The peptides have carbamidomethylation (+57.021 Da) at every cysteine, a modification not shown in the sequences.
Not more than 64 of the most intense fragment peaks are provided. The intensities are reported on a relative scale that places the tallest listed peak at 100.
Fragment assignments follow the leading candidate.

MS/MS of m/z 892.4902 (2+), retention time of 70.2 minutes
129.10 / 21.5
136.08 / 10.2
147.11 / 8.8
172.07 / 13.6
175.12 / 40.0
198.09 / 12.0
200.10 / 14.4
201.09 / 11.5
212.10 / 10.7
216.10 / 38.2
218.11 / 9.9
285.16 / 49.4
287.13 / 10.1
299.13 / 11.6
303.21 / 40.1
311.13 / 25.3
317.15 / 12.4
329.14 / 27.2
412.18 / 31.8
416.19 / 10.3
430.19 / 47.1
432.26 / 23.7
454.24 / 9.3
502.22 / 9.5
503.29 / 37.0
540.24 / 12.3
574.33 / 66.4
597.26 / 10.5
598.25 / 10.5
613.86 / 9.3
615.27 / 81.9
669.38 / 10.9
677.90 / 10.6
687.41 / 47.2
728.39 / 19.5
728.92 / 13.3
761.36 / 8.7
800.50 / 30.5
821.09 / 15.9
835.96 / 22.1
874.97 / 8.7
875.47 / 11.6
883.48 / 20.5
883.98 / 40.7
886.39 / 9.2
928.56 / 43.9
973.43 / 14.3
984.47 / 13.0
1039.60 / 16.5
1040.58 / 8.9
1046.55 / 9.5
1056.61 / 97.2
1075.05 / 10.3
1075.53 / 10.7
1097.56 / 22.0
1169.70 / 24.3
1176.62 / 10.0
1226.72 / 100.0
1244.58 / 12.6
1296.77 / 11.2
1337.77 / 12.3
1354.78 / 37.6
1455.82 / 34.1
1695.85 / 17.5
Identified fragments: {"175.12": "y1", "303.21": "y2", "432.26": "y3", "503.29": "y4", "574.33": "y5", "687.41": "y6", "800.50": "y7", "928.56": "y8", "1056.61": "y9", "1169.70": "y10", "1226.72": "y11", "613.86": "y11++", "1354.78": "y12", "1455.82": "y13", "835.96": "y15++", "201.09": "b2", "329.14": "b3", "430.19": "b4", "615.27": "b6", "984.47": "b9", "1097.56": "b10", "669.38": "y12-NH3++", "311.13": "b3-H2O", "412.18": "b4-H2O", "540.24": "b5-H2O", "597.26": "b6-H2O", "598.25": "b6-NH3", "883.48": "p-H2O++", "883.98": "p-NH3++", "198.09": "SQ-H2O internal", "216.10": "SQ internal", "287.13": "TQG internal", "299.13": "SQT-H2O internal", "317.15": "SQT internal"}
ID: [+42.0106]-ASQTQGIQQLLAAEKR
Posterior probability: 0.99
Molecular formula: C75H130N24O26; Precursor error: +3.9 ppm; Share of listed intensity explained: 73%; From protein: V-type proton ATPase subunit G (100119565, A0A7M7HH86); Residues: 2-17; Species: Nasonia vitripennis; Neutral mass: 1782.966 Da; Order not fixed by the main ion series: none

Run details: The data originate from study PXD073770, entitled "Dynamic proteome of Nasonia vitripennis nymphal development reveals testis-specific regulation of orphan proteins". Sample species: Nasonia vitripennis. The sample was digested using trypsin. Data were collected on Q Exactive HF.